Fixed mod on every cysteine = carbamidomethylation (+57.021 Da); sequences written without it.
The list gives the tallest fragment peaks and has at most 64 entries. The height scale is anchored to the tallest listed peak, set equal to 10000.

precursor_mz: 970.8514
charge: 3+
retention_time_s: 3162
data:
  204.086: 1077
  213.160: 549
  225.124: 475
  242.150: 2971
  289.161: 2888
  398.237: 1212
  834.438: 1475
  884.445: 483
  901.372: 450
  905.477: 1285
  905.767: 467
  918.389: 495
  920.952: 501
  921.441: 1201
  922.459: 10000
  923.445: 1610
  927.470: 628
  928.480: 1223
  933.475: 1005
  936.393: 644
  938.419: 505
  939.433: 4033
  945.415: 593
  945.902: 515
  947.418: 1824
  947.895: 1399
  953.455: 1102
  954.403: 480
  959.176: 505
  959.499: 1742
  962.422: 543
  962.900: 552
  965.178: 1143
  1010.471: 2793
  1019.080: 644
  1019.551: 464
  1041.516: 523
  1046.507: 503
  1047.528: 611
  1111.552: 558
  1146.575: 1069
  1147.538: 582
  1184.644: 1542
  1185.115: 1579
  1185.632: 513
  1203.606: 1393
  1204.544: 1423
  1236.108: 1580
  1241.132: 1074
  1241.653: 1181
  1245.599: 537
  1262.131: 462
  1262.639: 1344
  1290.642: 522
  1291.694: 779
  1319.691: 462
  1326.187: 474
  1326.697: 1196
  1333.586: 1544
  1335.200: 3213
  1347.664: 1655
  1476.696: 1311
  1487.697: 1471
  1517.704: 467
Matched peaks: y(17)++ 1019.08, y(20)++ 1184.64, y(22)++ 1291.69, y(23)++ 1335.20, b(2) 242.15, b(16)++ 920.95, b(18)++ 1041.52, b(22)++ 1262.13, y(23)-H2O++ 1326.19, y(23)-NH3++ 1326.70, b(2)-NH3 225.12, b(20)-H2O++ 1146.58, precursor-NH3+++ 965.18, b(22)++ isotope 1262.64
Likeliest peptide: LQSTLDTDHLTHLNHNLQVEVNLKK
Posterior probability: 0.90
Other contenders: -
Chemical formula: C126H208N38O41
Calculated monoisotopic mass: 2909.5359 Da
Mass error: -1.2 ppm
Matched intensity: 21%
From protein: Apolipophorins (100120378, A0A7M7G5E8)
Organism: Nasonia vitripennis
Precursor neutral mass: 2909.532 Da
Order taken from the database: L1-Q2, T4-L5, D6-D8, H9-N16, L17-Q18, V19-N22, L23-K25

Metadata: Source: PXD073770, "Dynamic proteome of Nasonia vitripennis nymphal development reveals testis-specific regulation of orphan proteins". Organism of origin: Nasonia vitripennis. Digestion enzyme: trypsin. MS/MS acquired on Q Exactive HF.